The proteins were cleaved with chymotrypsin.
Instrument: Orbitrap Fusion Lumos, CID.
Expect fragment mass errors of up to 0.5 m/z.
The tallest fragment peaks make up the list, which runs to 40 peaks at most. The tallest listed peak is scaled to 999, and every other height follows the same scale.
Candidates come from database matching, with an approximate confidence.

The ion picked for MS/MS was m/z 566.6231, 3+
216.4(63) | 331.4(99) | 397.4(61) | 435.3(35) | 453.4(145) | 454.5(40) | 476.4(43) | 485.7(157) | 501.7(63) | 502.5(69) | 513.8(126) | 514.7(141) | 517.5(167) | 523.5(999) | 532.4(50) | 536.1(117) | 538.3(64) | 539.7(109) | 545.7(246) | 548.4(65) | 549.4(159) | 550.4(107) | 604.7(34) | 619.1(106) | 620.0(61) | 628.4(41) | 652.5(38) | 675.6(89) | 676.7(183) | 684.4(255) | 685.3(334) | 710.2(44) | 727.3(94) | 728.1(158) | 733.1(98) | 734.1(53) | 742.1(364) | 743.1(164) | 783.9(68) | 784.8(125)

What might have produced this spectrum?
SKDPNEKRDHM[Oxidation]VLL (0.98)

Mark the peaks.
y12²⁺ 742.1
y11²⁺ 684.4
y8²⁺ 514.7
b9²⁺ 536.1
b12²⁺ 727.3
b13²⁺ 783.9
y5 628.4

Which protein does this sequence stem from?
Green fluorescent protein (GFP, P42212, Aequorea victoria), residues 208 to 221.

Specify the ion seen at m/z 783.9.
That's b13²⁺ at m/z 783.9, in other words the first 13 residues (SKDPNEKRDHMVL), charge 2+.